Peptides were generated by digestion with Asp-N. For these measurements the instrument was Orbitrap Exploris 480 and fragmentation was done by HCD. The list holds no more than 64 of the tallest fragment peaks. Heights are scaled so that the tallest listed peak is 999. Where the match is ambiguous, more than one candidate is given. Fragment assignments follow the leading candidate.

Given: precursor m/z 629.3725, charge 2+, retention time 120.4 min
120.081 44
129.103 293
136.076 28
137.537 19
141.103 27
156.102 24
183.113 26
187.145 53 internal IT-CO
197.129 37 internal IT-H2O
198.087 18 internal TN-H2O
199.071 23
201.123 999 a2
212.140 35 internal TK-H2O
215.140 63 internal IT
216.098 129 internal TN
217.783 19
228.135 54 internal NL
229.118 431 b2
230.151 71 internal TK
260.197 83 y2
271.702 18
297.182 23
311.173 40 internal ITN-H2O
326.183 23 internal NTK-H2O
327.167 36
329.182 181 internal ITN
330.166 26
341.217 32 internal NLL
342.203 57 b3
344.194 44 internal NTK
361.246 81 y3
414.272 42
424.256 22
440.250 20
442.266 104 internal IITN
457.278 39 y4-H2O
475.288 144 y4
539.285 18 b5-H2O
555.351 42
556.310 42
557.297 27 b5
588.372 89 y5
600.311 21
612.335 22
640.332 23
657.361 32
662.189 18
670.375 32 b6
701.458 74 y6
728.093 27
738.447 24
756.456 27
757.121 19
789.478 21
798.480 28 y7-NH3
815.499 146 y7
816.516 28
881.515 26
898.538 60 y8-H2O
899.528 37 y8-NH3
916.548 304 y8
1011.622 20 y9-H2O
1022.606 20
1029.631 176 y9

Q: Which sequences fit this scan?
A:
1) DIITNLLNTKL, probability 0.99

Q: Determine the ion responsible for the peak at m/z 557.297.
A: At m/z 557.297 the ion is b5, which denotes the first 5 residues (DIITN), charge 1+.

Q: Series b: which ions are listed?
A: b2, b3, b5 and b6.

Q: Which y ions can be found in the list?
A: y2, y3, y4, y5, y6, y7, y8 and y9.